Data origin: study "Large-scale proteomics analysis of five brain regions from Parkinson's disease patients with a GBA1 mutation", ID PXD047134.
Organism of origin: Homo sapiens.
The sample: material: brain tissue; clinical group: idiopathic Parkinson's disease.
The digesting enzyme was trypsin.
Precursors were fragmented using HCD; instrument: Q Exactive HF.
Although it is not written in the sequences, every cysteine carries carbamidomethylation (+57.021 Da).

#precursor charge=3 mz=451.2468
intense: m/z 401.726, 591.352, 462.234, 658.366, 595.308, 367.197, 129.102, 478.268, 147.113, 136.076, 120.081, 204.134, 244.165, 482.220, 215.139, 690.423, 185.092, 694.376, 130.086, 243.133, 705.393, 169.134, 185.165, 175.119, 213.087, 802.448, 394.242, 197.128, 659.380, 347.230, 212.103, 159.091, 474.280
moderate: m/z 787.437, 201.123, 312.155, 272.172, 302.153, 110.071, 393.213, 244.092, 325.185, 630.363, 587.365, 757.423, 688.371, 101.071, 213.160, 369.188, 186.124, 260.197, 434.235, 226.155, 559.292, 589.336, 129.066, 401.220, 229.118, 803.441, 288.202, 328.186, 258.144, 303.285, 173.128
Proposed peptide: KEFGPVVIDYGK (firm)
Formula: C64H98N14O18
Calculated mass: 1350.7184 Da
Precursor error: +0.2 ppm
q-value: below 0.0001
Protein: Cytoplasmic dynein 1 heavy chain 1 (DYNC1H1, Q14204)
Taxon: Homo sapiens
Neutral mass: 1350.719 Da
Order not fixed by the main ion series: K1-E2, F3-G4
Peaks accounted for:
147.113,y1
204.134,y2
367.197,y3
482.220,y4
595.308,y5
694.376,y6
258.144,b2
462.234,b4
559.292,b5
757.423,b7
129.102,y1-H2O
130.086,y1-NH3
186.124,y2-H2O
328.186,int VID
401.220,int FGPV
120.081,imm F
136.076,imm Y
Another precursor seems to contribute: DPVLMSLK [z=2] - b2 213.087, y2 260.197, b3 312.155, y3 347.230, y4 478.268, y5 591.352, y6 690.423